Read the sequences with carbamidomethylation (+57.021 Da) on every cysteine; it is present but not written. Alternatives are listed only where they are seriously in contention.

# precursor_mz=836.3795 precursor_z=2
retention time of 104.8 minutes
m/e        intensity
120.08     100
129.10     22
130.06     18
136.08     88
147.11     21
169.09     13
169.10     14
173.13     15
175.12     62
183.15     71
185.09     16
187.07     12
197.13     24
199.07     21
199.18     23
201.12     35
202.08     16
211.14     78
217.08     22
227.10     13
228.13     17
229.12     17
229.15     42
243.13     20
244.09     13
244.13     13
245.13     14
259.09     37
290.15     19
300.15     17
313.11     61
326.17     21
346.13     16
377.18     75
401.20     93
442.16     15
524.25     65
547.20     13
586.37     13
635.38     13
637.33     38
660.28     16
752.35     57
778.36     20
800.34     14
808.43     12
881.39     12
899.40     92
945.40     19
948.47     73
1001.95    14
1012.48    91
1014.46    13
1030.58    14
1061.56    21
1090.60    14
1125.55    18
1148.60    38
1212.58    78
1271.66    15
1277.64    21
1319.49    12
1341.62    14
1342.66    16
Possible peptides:
- GGSEESLLM(ox)DLFSDR (high)
Calculated mass: 1670.7458 Da
Precursor error: -0.8 ppm
Share of listed intensity explained: 58%
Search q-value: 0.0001
Annotation: y1+ 175.12; y2+ 290.15; y3+ 377.18; y4+ 524.25; y5+ 637.33; y6+ 752.35; y7+ 899.40; y8+ 1012.48; y9+ 1125.55; y10+ 1212.58; y11+ 1341.62; b3+ 202.08; b6+ 547.20; b7+ 660.28; y7-H2O+ 881.39; y8-CH4SO+ 948.47; y9-CH4SO+ 1061.56; y10-CH4SO+ 1148.60; y11-CH4SO+ 1277.64; b4-H2O+ 313.11; b5-H2O+ 442.16; SL-CO internal 173.13; SE-H2O internal 199.07; SL internal 201.12; SE internal 217.08; DL internal 229.12; EE internal 259.09; SEE internal 346.13; imm. F 120.08

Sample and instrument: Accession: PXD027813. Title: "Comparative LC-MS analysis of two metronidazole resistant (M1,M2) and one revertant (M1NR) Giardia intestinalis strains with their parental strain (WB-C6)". The biological source of the sample is Giardia lamblia ATCC 50803. Cleavage enzyme: trypsin. MS/MS on Q Exactive Plus, fragmentation by HCD.